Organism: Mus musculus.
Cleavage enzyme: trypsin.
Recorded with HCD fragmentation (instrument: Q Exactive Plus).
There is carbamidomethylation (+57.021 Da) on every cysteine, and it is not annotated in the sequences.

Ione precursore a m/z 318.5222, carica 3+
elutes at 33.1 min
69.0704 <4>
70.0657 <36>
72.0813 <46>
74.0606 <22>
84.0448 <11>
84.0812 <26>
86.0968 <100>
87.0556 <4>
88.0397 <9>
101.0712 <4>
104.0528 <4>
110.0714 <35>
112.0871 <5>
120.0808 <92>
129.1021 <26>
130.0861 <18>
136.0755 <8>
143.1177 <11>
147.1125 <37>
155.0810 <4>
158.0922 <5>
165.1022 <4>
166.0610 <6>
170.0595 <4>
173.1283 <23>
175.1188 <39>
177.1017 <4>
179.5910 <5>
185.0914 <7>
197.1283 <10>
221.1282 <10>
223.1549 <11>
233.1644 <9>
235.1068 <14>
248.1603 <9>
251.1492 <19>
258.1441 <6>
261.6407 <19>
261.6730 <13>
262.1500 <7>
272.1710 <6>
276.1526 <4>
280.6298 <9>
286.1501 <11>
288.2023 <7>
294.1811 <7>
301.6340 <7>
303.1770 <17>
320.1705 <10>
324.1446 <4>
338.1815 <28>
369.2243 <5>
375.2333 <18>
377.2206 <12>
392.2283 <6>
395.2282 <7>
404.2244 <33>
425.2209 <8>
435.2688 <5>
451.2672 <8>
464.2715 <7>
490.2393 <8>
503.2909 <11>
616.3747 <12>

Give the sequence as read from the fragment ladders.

Taking the precursor at m/z 318.5222 with its charge of 3+, we get a neutral mass of 952.545 Da.

y ladder as read from the C-terminus, with water plus a proton (19.018) as the base:
y1 175.1188: +156.1010 = R
y2 303.1770: +128.0582 = Q
y3 404.2244: +101.0474 = T
y4 503.2909: +99.0665 = V
y5 616.3747: +113.0838 = L/I
Mass difference, last y ion to MH+: 337.18 = unidentified residues

b series, reading in from the N-terminus, initial value a proton (1.007):
b? 338.1815: +337.1742 = unidentified residues
b? 451.2672: +113.0857 = L/I

These singly charged ions give only part of the sequence: {337.1742}LVTQR. Mass does not tell L from I, so L stands for either.

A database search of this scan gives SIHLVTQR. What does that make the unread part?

Gap 337.1742 -> SIH (337.175)
Peptide mass: 952.545 Da (calculated).

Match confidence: 99%
Annotated peaks: immonium L/I 86.0968, immonium V 72.0813, y1 175.1188, immonium H 110.0714, y3 404.2244, b3 338.1815, a2 173.1283, immonium T 74.0606, IH internal 251.1492, y2 303.1770, y5 616.3747, y6(2+) 377.2206, immonium Q-NH3 84.0448, y2-NH3 286.1501, y4 503.2909, IH-CO internal 223.1549, b3-H2O 320.1705, b4 451.2672, immonium R-NH3 112.0871, y1-NH3 158.0922, immonium Q 101.0712